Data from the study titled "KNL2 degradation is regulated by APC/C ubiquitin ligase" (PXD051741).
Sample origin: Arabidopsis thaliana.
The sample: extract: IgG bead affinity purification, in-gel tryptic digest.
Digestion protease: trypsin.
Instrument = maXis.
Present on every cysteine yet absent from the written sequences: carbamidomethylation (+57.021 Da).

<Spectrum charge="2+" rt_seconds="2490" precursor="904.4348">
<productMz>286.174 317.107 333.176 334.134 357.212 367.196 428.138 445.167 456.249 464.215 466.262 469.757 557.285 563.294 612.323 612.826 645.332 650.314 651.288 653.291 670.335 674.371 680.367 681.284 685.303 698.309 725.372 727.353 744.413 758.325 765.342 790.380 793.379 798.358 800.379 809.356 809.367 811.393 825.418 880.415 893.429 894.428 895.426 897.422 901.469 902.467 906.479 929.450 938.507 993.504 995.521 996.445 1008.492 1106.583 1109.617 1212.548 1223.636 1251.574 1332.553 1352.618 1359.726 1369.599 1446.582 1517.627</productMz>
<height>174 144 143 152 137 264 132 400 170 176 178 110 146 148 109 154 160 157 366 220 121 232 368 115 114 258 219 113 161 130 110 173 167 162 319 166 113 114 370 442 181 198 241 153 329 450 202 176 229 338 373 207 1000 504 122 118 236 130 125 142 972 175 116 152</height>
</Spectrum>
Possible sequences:
1. IDLNTNEPLFTNCTR, 99%
Modifications: only the fixed ones; Formula: C76H122N22O27S; Calculated monoisotopic mass: 1806.8570 Da; Precursor mass error: -1.1 ppm; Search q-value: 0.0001; Protein match: Carbon catabolite repressor protein 4 homolog 2 (CCR4-2, Q9M2F8); Residues: 528-542; Precursor neutral mass: 1806.855 Da; Residues the ladder does not order: I1-D2, L3-N4, N6-E7, T11-R15
Peaks accounted for:
1008.492  y8
880.415  b8-NH3
651.288  y5
993.504  b9-NH3
800.379  b7
895.426  parent-H2O 2+
894.428  y7-NH3
893.429  y7-H2O
790.380  y13 2+
456.249  b4
798.358  y6
897.422  b8
557.285  b5
1352.618  y11
1251.574  y10